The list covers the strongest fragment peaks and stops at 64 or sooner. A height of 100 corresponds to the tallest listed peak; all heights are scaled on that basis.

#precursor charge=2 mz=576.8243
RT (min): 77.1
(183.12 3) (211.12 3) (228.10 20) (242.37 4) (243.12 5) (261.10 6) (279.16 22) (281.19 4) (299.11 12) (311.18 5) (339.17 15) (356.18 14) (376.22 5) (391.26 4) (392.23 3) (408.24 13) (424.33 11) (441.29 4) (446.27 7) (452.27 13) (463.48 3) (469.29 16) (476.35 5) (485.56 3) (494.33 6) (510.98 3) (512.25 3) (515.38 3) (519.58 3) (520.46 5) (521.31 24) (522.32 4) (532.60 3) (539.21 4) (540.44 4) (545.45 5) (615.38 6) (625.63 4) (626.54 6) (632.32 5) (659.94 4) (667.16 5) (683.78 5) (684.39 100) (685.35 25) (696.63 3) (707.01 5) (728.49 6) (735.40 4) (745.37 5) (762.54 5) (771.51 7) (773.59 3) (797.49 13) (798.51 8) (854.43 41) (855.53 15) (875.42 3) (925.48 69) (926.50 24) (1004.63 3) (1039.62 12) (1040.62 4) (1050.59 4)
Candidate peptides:
#1 INAGIYIFNK - 99%
Modified residues: none | Formula: C55H85N13O14 | Error: +0.1 ppm | Matched intensity: 74% | Bonds covered: 8 of 9 | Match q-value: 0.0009 | Residues the ladder does not order: N9-K10
Assignments: 211.12: b2-NH3, 228.10: b2, 243.12: y2-H2O, 261.10: y2, 281.19: b3-H2O, 299.11: b3, 339.17: b4-NH3, 356.18: b4, 391.26: y3-NH3, 408.24: y3, 441.29: a5, 452.27: b5-NH3, 469.29: b5, 521.31: y4, 522.32: y4 M+1, 615.38: b6-NH3, 632.32: b6, 684.39: y5, 685.35: y5 M+1, 728.49: b7-NH3, 745.37: b7, 797.49: y6, 798.51: y6 M+1, 854.43: y7, 855.53: y7 M+1, 875.42: b8-NH3, 925.48: y8, 926.50: y8 M+1, 1039.62: y9, 1040.62: y9 M+1

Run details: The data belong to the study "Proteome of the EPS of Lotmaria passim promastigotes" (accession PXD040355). Sample details: organism: Lotmaria passim; material: extracellular polymeric substances with extracellular vesicles from promastigotes; time: late-log phase; extract: 100,000 x g ultracentrifugation pellet, in-gel trypsin digest. Proteins were proteolysed with trypsin. Acquired on LTQ Orbitrap Velos with CID. Fragment masses are of low resolution, good to about 0.5 m/z.